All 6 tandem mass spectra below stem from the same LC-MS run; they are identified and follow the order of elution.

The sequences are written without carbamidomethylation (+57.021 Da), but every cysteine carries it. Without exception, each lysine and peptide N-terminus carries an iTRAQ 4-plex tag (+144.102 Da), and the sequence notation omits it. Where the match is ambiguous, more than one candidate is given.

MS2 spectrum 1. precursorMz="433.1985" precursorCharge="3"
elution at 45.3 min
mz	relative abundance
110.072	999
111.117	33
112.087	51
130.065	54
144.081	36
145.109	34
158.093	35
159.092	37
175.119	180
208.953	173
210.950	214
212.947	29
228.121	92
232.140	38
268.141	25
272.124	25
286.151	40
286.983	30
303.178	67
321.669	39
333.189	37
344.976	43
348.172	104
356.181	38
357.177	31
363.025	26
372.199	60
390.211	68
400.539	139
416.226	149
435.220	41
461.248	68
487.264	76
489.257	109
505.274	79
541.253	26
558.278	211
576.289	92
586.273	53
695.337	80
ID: STTAHS[Phospho]WQR (prob. 0.98)
Mods: phosphorylation on S6 | Molecular formula: C49[13C]3H81N17[15N]O19P | Precursor mass error: +0.2 ppm | Explained intensity: 68% | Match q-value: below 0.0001 | From protein: G patch domain-containing protein 8 (Gpatch8, A2A6A1) | Residues: 980-988 | Taxon: Mus musculus
Labelled peaks:
* 175.119 = y1 +R
* 303.178 = y2 +Q
* 489.257 = y3 +W
* 232.140 = b1 +S
* 333.189 = b2 +T
* 505.274 = b4 +TA
* 321.669 = b5++ +H
* 158.093 = y1-NH3
* 286.151 = y2-NH3
* 558.278 = y4-H3PO4
* 695.337 = y5-H3PO4
* 348.172 = y5-H3PO4++
* 416.226 = b3-H2O
* 487.264 = b4-H2O
* 356.181 = b6-H3PO4++
* 400.539 = precursor-H3PO4+++
* 110.072 = immonium H
* 112.087 = immonium R-NH3
* 159.092 = immonium W
* 145.109 = cleaved tag

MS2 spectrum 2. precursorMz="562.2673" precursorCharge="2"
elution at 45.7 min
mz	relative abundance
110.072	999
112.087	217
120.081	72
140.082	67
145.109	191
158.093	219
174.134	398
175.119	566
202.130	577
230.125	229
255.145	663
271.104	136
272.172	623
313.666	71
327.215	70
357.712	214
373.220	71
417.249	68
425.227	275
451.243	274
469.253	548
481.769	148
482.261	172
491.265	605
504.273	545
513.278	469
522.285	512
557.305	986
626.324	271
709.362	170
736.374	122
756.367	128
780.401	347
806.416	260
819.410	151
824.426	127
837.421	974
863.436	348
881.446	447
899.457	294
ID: GPTS[Phospho]PSTPR (prob. 0.98)
Mods: phosphorylation on S4 | Molecular formula: C41[13C]3H75N13[15N]O18P | Precursor mass error: +0.7 ppm | Explained intensity: 44% | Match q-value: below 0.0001 | From protein: Neural proliferation differentiation and control protein 1 (Npdc1, Q64322) | Residues: 233-241 | Taxon: Mus musculus
Labelled peaks:
* 175.119 = y1 +R
* 272.172 = y2 +P
* 373.220 = y3 +T
* 557.305 = y5 +PS
* 202.130 = b1 +G
* 158.093 = y1-NH3
* 255.145 = y2-NH3
* 626.324 = y6-H3PO4
* 313.666 = y6-H3PO4++
* 824.426 = y8-H3PO4
* 469.253 = b4-H3PO4
* 174.134 = a1
* 513.278 = precursor-H3PO4++
* 112.087 = immonium R-NH3
* 145.109 = cleaved tag

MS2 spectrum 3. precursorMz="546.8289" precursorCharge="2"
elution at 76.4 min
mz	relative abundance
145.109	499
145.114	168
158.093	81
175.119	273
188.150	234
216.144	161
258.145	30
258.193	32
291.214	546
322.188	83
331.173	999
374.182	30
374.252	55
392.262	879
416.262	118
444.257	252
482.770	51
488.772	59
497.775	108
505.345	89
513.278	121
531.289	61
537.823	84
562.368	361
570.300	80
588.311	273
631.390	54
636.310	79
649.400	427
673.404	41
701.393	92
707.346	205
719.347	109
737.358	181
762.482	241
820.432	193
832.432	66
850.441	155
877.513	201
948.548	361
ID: ADLSGITK (prob. 0.99)
Mods: only the fixed ones | Molecular formula: C42[13C]6H85N11[15N]2O15 | Precursor mass error: +0.2 ppm | Explained intensity: 73% | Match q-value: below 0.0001 | From protein: Alpha-1-antiproteinase (SERPINA1, P34955) | Residues: 338-345 | Taxon: Bos taurus
Labelled peaks:
* 291.214 = y1 +K
* 392.262 = y2 +T
* 505.345 = y3 +I
* 562.368 = y4 +G
* 649.400 = y5 +S
* 762.482 = y6 +L
* 877.513 = y7 +D
* 216.144 = b1 +A
* 331.173 = b2 +D
* 444.257 = b3 +L
* 531.289 = b4 +S
* 588.311 = b5 +G
* 701.393 = b6 +I
* 374.252 = y2-H2O
* 631.390 = y5-H2O
* 513.278 = b4-H2O
* 570.300 = b5-H2O
* 188.150 = a1
* 416.262 = a3
* 673.404 = a6
* 537.823 = precursor-H2O++
* 258.145 = internal LSG
* 145.109 = cleaved tag

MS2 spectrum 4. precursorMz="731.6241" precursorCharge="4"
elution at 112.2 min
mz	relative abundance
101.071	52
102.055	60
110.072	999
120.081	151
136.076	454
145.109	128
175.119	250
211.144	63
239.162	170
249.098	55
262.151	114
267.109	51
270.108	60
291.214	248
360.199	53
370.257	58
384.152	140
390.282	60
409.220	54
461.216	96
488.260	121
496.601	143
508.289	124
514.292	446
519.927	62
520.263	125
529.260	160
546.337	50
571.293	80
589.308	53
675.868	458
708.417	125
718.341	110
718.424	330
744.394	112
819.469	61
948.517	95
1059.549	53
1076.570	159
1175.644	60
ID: SGAQTPKS[Phospho]PPEHYVQETPLVFSR (prob. 0.95)
Mods: phosphorylation on S8 | Molecular formula: C122[13C]6H200N33[15N]2O41P | Precursor mass error: +5.2 ppm | Explained intensity: 79% | From protein: Adenomatous polyposis coli protein (Apc, Q61315) | Residues: 1363-1385 | Taxon: Mus musculus
Labelled peaks:
* 175.119 = y1 +R
* 262.151 = y2 +S
* 409.220 = y3 +F
* 508.289 = y4 +V
* 718.424 = y6 +PL
* 819.469 = y7 +T
* 948.517 = y8 +E
* 1076.570 = y9 +Q
* 1175.644 = y10 +V
* 360.199 = b3 +SGA
* 488.260 = b4 +Q
* 589.308 = b5 +T
* 529.260 = b12+++
* 1059.549 = y9-NH3
* 571.293 = b5-H2O
* 514.292 = b8-H3PO4++
* 675.868 = b11-H3PO4++
* 744.394 = b12-H3PO4++
* 211.144 = internal PL
* 249.098 = internal EH-H2O
* 267.109 = internal EH
* 370.257 = internal PK
* 461.216 = internal PPEH
* 101.071 = immonium Q
* 102.055 = immonium E
* 110.072 = immonium H
* 120.081 = immonium F
* 136.076 = immonium Y
* 145.109 = cleaved tag

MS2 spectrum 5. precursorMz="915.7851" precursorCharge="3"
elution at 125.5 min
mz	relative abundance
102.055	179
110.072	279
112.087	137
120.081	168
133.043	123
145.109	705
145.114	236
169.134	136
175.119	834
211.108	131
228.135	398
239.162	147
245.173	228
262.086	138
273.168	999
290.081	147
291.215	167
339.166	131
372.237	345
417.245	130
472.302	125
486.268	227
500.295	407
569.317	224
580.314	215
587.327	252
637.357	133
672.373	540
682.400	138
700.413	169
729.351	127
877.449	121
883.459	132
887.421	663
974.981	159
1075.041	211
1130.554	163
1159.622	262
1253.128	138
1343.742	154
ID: QVQSLTCEVDALKGTNES[Phospho]LER (prob. 0.99)
Mods: phosphorylation on S18 | Molecular formula: C105[13C]6H190N31[15N]2O43PS | Precursor mass error: +1.4 ppm | Explained intensity: 76% | From protein: Vimentin (Vim, P20152) | Residues: 322-342 | Taxon: Mus musculus
Labelled peaks:
* 175.119 = y1 +R
* 417.245 = y3 +LE
* 273.168 = b1 +Q
* 372.237 = b2 +V
* 500.295 = b3 +Q
* 587.327 = b4 +S
* 700.413 = b5 +L
* 486.268 = y4-H3PO4
* 729.351 = y6-H3PO4
* 887.421 = y8-H3PO4
* 1159.622 = y9-H3PO4
* 580.314 = y9-H3PO4++
* 1343.742 = y11-H3PO4
* 672.373 = y11-H3PO4++
* 569.317 = b4-H2O
* 682.400 = b5-H2O
* 245.173 = a1
* 472.302 = a3
* 228.135 = internal VQ
* 262.086 = internal TC
* 290.081 = internal CE
* 102.055 = immonium E
* 112.087 = immonium R-NH3
* 133.043 = immonium C(cam)
* 145.109 = cleaved tag

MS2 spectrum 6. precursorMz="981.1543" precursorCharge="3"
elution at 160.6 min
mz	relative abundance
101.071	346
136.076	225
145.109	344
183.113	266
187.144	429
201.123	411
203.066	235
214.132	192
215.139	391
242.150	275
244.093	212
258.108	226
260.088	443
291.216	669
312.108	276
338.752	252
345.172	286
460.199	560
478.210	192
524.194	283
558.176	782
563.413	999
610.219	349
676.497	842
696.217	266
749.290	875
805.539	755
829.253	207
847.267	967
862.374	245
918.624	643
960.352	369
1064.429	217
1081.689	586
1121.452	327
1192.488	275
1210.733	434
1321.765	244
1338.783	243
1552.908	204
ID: S[Phospho]MDSSDLSDGAVTLQEYLELKK (prob. 0.99)
Mods: phosphorylation on S1 | Molecular formula: C115[13C]9H206N28[15N]3O46PS | Precursor mass error: +0.2 ppm | Explained intensity: 92% | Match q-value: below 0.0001 | From protein: ARF GTPase-activating protein GIT1 (Git1, Q68FF6) | Residues: 419-440 | Taxon: Mus musculus
Labelled peaks:
* 291.216 = y1 +K
* 563.413 = y2 +K
* 676.497 = y3 +L
* 338.752 = y3++
* 805.539 = y4 +E
* 918.624 = y5 +L
* 1081.689 = y6 +Y
* 1210.733 = y7 +E
* 1338.783 = y8 +Q
* 1552.908 = y10 +TL
* 312.108 = b1 +S[Phospho]
* 558.176 = b3 +MD
* 847.267 = b6 +SSD
* 960.352 = b7 +L
* 1321.765 = y8-NH3
* 345.172 = b2-H3PO4
* 460.199 = b3-H3PO4
* 749.290 = b6-H3PO4
* 829.253 = b6-H2O
* 862.374 = b7-H3PO4
* 1064.429 = b9-H3PO4
* 1121.452 = b10-H3PO4
* 1192.488 = b11-H3PO4
* 183.113 = internal LS-H2O
* 187.144 = internal TL-CO
* 201.123 = internal LS
* 203.066 = internal DS
* 215.139 = internal TL
* 242.150 = internal LQ
* 244.093 = internal DGA
* 258.108 = internal QE
* 260.088 = internal SDG
* 101.071 = immonium Q
* 136.076 = immonium Y
* 145.109 = cleaved tag

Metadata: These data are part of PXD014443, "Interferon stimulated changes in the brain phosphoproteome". Species sampled: Mus musculus. The sample: material: primary astrocytes; extract: singly phosphorylated peptides; fraction: 2. Cleaved with trypsin. MS/MS acquired on Q Exactive.